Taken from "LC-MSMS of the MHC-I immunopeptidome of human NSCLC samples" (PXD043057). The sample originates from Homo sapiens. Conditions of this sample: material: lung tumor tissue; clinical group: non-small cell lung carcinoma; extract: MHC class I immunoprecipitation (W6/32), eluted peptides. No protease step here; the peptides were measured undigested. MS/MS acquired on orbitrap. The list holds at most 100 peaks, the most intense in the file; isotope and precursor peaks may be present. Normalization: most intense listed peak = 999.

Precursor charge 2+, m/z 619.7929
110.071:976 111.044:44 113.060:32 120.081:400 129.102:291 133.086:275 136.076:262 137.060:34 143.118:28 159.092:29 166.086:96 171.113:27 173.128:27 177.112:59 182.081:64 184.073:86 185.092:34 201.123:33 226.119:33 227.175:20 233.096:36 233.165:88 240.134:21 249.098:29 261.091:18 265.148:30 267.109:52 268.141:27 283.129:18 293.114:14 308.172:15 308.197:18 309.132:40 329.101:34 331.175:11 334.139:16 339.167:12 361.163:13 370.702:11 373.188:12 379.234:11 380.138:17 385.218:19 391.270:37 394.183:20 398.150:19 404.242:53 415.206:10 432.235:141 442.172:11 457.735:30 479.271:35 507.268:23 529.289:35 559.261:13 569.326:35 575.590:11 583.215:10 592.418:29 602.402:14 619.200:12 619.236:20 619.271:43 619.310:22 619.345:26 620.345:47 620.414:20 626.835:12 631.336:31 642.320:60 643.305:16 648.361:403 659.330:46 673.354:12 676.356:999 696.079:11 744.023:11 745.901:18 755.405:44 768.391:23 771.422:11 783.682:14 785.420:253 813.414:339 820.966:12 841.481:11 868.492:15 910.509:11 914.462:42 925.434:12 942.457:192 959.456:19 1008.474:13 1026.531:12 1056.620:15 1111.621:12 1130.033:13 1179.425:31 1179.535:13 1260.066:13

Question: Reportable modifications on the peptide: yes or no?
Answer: No reportable modification.

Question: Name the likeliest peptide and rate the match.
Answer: RQFPFHEMF
Confidence: firm

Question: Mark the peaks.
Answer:
110.071: immonium H
120.081: immonium F
166.086: y(1)
233.096: int. EM-CO
249.098: int. HE-H2O
261.091: int. EM
265.148: b(4)++
267.109: int. HE
268.141: b(2)-NH3
373.188: int. QFP
380.138: int. HEM-H2O
398.150: int. HEM
404.242: a(3)
415.206: b(3)-NH3
432.235: b(3)
529.289: b(4)
648.361: a(5)
659.330: b(5)-NH3
676.356: b(5)
785.420: a(6)
813.414: b(6)
914.462: a(7)
925.434: b(7)-NH3
942.457: b(7)

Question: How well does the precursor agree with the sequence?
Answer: Computed m/z 619.7924, giving +0.8 ppm error.